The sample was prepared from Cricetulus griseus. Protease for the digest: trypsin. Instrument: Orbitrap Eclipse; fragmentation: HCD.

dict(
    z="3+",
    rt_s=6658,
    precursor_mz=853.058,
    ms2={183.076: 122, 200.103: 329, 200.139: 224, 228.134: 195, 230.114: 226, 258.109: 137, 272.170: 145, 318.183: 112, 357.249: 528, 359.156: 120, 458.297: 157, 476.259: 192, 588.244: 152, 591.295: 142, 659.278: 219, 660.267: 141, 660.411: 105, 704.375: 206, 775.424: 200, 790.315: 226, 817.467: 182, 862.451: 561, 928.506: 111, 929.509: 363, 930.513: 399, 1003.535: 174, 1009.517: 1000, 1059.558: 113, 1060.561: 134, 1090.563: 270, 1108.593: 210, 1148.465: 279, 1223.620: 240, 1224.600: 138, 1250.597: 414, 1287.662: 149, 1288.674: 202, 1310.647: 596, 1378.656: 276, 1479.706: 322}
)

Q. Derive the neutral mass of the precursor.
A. Applying (m/z − 1.00728) × 3 yields 2556.152 Da.

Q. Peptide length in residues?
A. Length: 23 residues.

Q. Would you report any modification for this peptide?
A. Negative.

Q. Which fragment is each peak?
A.
357.25 y3 +PIK
458.30 y4 +T
775.42 y7 +DTT
862.45 y8 +S
1009.52 y9 +F
1108.59 y10 +V
1223.62 y11 +D
1310.65 y12 +S
200.10 b2 +AQ
588.24 b5 +MQE
659.28 b6 +A
790.32 b7 +M
1148.47 b10 +TQE
183.08 b2-NH3
230.11 TQ internal
258.11 QE internal
359.16 TQE internal

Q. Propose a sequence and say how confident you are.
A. AQMQEAMTQEVSDVFSDTTTPIK
Chance of being right: 0.99

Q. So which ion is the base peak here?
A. The annotation at m/z 1009.517 is y9, which stands for the last 9 residues (FSDTTTPIK), charge 1+.